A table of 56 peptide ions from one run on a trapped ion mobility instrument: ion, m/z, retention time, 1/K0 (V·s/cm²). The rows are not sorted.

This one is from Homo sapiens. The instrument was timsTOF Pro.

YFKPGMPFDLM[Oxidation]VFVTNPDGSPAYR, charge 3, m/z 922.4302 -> 1/K0 0.987, RT 93.6 min
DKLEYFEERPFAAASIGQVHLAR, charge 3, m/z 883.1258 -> 1/K0 1.012, RT 67.5 min
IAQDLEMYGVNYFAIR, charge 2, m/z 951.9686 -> 1/K0 1.145, RT 84.8 min
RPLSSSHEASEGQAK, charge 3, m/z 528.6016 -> 1/K0 0.805, RT 0.2 min
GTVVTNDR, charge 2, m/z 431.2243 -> 1/K0 0.777, RT 4.1 min
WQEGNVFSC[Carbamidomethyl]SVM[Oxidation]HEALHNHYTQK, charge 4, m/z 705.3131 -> 1/K0 0.934, RT 45.1 min
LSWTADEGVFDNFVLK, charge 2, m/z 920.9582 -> 1/K0 1.134, RT 94.4 min
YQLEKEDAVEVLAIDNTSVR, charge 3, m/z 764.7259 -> 1/K0 1.026, RT 66.1 min
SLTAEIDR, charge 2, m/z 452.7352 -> 1/K0 0.819, RT 32.6 min
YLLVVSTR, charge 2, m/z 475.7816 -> 1/K0 0.839, RT 49.1 min
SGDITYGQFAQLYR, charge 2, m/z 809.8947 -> 1/K0 1.054, RT 65.9 min
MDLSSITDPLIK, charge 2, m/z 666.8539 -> 1/K0 0.965, RT 80.6 min
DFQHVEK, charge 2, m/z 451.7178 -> 1/K0 0.811, RT 14.8 min
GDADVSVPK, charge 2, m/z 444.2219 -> 1/K0 0.785, RT 25.8 min
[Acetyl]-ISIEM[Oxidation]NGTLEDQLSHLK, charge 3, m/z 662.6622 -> 1/K0 0.936, RT 58.0 min
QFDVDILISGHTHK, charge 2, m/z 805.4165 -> 1/K0 1.107, RT 56.6 min
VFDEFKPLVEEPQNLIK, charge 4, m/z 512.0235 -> 1/K0 0.832, RT 80.7 min
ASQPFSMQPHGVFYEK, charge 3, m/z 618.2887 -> 1/K0 0.838, RT 52.8 min
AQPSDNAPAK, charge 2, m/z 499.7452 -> 1/K0 0.834, RT 4.0 min
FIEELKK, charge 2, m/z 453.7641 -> 1/K0 0.812, RT 27.6 min
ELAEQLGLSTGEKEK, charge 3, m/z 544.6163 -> 1/K0 0.868, RT 42.2 min
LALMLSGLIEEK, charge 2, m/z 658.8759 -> 1/K0 0.985, RT 83.0 min
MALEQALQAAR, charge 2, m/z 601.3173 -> 1/K0 0.910, RT 46.0 min
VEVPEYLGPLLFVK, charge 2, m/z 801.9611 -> 1/K0 1.054, RT 97.9 min
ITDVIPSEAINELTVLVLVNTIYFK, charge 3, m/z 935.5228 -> 1/K0 1.138, RT 114.6 min
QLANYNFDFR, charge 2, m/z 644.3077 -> 1/K0 0.932, RT 58.9 min
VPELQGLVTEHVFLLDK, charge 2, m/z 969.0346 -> 1/K0 1.234, RT 85.0 min
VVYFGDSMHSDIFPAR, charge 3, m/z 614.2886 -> 1/K0 0.887, RT 65.7 min
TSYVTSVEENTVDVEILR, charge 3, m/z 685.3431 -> 1/K0 0.930, RT 74.8 min
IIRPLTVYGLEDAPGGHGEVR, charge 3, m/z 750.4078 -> 1/K0 1.024, RT 55.7 min
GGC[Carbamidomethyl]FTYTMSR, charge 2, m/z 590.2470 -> 1/K0 0.894, RT 38.1 min
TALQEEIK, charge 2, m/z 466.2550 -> 1/K0 0.827, RT 29.9 min
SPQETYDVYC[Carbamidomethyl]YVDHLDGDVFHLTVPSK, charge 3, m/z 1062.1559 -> 1/K0 1.161, RT 91.4 min
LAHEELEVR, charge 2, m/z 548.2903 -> 1/K0 0.883, RT 26.8 min
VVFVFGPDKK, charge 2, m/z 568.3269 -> 1/K0 0.925, RT 46.3 min
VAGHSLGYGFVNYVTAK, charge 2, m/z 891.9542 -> 1/K0 1.095, RT 58.3 min
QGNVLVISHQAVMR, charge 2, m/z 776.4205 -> 1/K0 1.083, RT 43.3 min
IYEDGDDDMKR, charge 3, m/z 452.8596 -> 1/K0 0.773, RT 22.2 min
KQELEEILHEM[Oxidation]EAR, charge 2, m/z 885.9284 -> 1/K0 1.077, RT 42.5 min
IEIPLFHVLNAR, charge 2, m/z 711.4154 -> 1/K0 1.030, RT 82.4 min
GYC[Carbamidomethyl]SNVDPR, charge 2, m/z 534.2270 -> 1/K0 0.870, RT 22.8 min
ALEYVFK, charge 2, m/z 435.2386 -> 1/K0 0.765, RT 48.1 min
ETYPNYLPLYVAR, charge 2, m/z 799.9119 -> 1/K0 1.065, RT 73.6 min
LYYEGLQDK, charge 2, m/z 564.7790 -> 1/K0 0.896, RT 40.2 min
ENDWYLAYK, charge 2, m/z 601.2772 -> 1/K0 0.914, RT 56.0 min
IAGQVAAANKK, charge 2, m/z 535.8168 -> 1/K0 0.875, RT 4.0 min
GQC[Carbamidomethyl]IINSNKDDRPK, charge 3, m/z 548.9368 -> 1/K0 0.815, RT 17.9 min
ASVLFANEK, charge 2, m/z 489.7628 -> 1/K0 0.826, RT 36.7 min
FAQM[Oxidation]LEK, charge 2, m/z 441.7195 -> 1/K0 0.807, RT 23.1 min
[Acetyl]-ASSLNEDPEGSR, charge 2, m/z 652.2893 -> 1/K0 0.938, RT 37.1 min
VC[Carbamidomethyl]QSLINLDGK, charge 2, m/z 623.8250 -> 1/K0 0.927, RT 41.4 min
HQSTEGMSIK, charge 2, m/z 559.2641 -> 1/K0 0.877, RT 14.9 min
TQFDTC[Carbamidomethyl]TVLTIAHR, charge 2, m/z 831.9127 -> 1/K0 1.113, RT 56.1 min
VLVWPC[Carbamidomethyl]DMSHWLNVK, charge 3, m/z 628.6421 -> 1/K0 0.870, RT 86.3 min
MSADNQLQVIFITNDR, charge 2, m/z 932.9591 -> 1/K0 1.122, RT 75.0 min
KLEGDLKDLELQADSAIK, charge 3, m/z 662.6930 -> 1/K0 0.897, RT 61.5 min